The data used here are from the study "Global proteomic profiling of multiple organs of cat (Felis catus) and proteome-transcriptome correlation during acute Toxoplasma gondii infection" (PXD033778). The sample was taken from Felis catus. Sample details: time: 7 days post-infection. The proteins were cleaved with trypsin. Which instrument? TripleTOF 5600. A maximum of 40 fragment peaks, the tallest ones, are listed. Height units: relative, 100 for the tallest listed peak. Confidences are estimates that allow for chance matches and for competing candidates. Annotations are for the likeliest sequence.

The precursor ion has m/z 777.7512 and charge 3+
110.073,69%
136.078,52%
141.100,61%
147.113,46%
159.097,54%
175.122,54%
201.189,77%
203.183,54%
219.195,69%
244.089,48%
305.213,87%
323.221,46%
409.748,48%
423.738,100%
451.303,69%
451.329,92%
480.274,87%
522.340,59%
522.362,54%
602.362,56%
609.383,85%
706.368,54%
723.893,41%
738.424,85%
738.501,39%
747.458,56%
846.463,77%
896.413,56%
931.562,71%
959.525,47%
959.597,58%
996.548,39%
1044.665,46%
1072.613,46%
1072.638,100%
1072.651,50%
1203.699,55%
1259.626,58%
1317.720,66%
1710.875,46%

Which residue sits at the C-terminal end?
K, that is, lysine.

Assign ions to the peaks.
522.362 [y2], 609.383 [y3], 738.424 [y4], 1259.626 [y8], 846.463 [b5], 423.738 [b5 2+], 480.274 [b6 2+], 1072.638 [b7], 1203.699 [b8], 1317.720 [b9], 723.893 [b10 2+], 996.548 [y6-H2O], 305.213 [whole tag]

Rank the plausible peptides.
- (itraq8)-RGEAQLLMNEFESAK(itraq8): 0.99